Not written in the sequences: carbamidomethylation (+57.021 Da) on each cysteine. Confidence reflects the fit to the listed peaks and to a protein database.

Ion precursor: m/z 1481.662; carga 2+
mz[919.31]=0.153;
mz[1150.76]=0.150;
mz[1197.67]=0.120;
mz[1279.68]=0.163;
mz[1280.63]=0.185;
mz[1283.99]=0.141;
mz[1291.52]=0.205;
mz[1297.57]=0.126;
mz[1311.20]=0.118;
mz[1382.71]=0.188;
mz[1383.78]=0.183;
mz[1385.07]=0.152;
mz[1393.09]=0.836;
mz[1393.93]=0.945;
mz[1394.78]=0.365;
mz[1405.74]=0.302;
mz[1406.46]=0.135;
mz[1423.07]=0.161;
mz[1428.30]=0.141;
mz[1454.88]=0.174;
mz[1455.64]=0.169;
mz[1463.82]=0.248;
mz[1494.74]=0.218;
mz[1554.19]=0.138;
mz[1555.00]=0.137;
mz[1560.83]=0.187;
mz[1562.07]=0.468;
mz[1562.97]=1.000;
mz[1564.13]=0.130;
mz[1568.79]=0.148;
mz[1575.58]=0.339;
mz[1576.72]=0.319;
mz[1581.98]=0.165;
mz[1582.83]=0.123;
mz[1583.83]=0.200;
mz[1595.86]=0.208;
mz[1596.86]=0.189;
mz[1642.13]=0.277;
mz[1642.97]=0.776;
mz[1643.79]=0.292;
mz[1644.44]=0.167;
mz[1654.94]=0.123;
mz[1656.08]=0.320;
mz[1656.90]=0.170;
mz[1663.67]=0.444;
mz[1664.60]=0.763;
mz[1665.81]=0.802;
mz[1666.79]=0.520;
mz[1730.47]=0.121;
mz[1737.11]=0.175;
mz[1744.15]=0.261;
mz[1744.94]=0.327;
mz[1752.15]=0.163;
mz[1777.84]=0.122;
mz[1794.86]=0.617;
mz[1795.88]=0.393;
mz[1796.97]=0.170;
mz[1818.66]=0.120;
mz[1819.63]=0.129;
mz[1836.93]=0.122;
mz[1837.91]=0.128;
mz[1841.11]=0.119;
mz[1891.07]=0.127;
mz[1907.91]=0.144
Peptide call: ASQGGAFGMFTIEPADADASAGSSSAASTSGR
Chance of being right: 60%
Also possible: something else 40%
Observed mass: 2961.309 Da
Peak annotations: 1279.68 is b13-H2O, 1280.63 is b13-NH3, 1297.57 is b13, 1382.71 is y16, 1383.78 is y16 iso1, 1568.79 is y18, 1665.81 is y19, 1666.79 is y19 iso1, 1777.84 is y20-NH3, 1794.86 is y20, 1795.88 is y20 iso1, 1907.91 is y21

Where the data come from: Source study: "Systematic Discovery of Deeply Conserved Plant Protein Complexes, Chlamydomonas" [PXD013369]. The specimen is from Chlamydomonas reinhardtii. Sample conditions: run type: fraction series; material: whole cells; fraction: 50. The sample was digested using trypsin. Fragmentation technique: CID. Fragment masses are of low resolution, good to about 0.5 m/z.